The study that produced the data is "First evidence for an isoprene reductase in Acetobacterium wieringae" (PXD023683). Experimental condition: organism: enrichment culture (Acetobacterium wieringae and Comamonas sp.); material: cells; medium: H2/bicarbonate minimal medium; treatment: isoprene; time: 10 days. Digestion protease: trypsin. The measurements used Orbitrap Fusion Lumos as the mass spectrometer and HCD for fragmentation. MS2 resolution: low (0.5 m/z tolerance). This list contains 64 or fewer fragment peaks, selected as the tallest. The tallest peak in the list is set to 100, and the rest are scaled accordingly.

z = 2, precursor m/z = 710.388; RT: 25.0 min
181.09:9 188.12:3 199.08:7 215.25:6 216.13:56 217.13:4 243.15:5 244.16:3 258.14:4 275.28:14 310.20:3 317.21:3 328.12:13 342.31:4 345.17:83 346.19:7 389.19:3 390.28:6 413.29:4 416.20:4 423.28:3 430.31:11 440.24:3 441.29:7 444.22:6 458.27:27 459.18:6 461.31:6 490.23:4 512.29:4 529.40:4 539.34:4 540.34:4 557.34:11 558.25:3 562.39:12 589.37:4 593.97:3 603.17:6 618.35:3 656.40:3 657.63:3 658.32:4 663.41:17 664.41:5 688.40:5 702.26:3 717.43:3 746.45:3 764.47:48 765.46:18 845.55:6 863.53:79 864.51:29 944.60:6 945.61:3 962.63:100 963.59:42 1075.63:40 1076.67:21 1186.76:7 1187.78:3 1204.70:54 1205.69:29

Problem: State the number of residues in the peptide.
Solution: Number of residues: 13.

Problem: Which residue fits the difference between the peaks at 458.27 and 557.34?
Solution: The spacing comes out at 99.07. That corresponds to valine (V), residue mass 99.07.

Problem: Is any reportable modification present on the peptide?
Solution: Nope.

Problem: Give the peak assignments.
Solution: y2 +KK (275.28) | y3 +D (390.28) | y4 +A (461.31) | y5 +T (562.39) | y6 +T (663.41) | y7 +T (764.47) | y8 +V (863.53) | y9 +V (962.63) | y10 +I (1075.63) | y11 +E (1204.70) | b2 +SQ (216.13) | b3 +E (345.17) | b4 +I (458.27) | b5 +V (557.34) | b6 +V (656.40) | y2-NH3 (258.14) | y4-NH3 (444.22) | y7-H2O (746.45) | y8-H2O (845.55) | y9-H2O (944.60) | y11-H2O (1186.76) | b2-NH3 (199.08) | b3-NH3 (328.12) | b4-H2O (440.24) | b4-NH3 (441.29) | b5-H2O (539.34) | a2 (188.12) | a3 (317.21) | a4 (430.31) | b4 13C (459.18) | b5 13C (558.25) | y6 13C (664.41) | y7 13C (765.46) | y8 13C (864.51) | y9 13C (963.59) | y10 13C (1076.67) | y11 13C (1205.69)

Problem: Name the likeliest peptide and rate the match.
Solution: {"SQEIVVTTTADKK": "high"}

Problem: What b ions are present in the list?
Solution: b2, b3, b4, b5 and b6.

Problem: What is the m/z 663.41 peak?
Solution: Ion y6 is the peak at m/z 663.41: the last 6 residues (TTADKK), charge 1+.

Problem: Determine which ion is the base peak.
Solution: The identity of the m/z 962.63 peak is y9: the last 9 residues (VVTTTADKK), charge 1+.

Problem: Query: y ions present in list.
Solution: y2, y3, y4, y5, y6, y7, y8, y9, y10 and y11.